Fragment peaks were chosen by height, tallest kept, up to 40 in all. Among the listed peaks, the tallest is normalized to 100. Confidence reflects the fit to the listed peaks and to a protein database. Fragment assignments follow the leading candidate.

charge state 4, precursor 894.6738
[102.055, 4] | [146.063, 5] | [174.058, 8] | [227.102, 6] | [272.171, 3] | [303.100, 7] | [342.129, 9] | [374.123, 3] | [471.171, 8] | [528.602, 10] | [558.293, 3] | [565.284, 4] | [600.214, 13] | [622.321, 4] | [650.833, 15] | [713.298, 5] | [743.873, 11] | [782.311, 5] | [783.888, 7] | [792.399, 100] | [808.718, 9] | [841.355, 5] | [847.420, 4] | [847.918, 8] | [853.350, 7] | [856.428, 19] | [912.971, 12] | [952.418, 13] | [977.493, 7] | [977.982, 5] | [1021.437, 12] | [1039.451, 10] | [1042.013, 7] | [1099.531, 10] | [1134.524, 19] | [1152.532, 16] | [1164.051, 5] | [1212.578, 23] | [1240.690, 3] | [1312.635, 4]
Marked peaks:
- 272.171: y2+ +PR
- 558.293: y11++
- 622.321: y13++ +GA
- 650.833: y14++ +G
- 743.873: y15++ +W
- 792.399: y16++ +P
- 528.602: y16+++
- 856.428: y17++ +Q
- 912.971: y18++ +L
- 977.493: y19++ +E
- 1042.013: y20++ +E
- 1099.531: y21++ +D
- 1164.051: y22++ +E
- 1212.578: y23++ +P
- 808.718: y23+++
- 1312.635: y25++ +SL
- 174.058: b1+ +(+42.01)-M
- 303.100: b2+ +E
- 782.311: b7+
- 853.350: b8+ +A
- 952.418: b9+ +V
- 1039.451: b10+ +S
- 1152.532: b11+ +L
- 1134.524: b33+++
- 783.888: y16-NH3++
- 847.918: y17-NH3++
- 1021.437: b10-H2O+
- 146.063: a1+
- 227.102: int PE
- 342.129: int PED
- 471.171: int PEDE
- 600.214: int PEDEE
- 713.298: int PEDEEL
- 102.055: E immonium
Top hit: (+42.01)-MESPSAHAVSLPEDEELQPWGGAGGPGQHPGRPR
How sure: almost certain
Close rivals: -
PTMs: acetylation on the N-terminus
Elemental formula: C153H231N47O51S
Monoisotopic mass: 3574.6648 Da
Bond coverage: 20 of 33
From protein: Sodium- and chloride-dependent transporter XTRP3B (Slc6a20b, O88575)
Residues: 1-34
Species: Mus musculus

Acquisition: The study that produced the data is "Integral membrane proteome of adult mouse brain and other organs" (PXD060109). Sample species: Mus musculus. Experimental condition: genotype: wild type; material: kidney; extract: integral membrane fraction (carbonate-extracted); time: adult. Proteolysis was carried out with trypsin.